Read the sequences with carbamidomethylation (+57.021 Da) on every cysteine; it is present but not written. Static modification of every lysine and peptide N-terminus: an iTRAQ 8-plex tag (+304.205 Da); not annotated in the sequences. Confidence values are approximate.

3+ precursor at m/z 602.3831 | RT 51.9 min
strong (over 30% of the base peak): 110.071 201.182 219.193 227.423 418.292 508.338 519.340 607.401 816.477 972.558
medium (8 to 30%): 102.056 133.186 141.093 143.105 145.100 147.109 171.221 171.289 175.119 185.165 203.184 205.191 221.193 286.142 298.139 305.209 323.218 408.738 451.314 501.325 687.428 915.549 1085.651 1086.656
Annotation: y1 (451.314), y2 (508.338), y3 (607.401), b1 (418.292), b2 (519.340), b4 (687.428), b5 (816.477), b6 (915.549), b7 (972.558), b8 (1085.651), b2-H2O (501.325), int(PAE) (298.139), tag ion (305.209), b8 iso1 (1086.656)
Ranking:
1. ITPAEVGILVGK [99%]
Mods: only the fixed ones
Calculated mass: 1804.1283 Da
Mass error: -0.5 ppm
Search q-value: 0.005
Neutral mass: 1804.127 Da
Termini: one end was not made by the enzyme

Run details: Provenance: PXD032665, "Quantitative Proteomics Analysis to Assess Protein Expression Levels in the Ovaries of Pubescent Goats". This sample is of Capra hircus origin. Experimental condition: strain: Anhui white goat; material: ovary; itraq mix: prepubertal and pubertal ovaries. The digesting enzyme was trypsin. Tandem mass spectra were obtained on Q Exactive HF.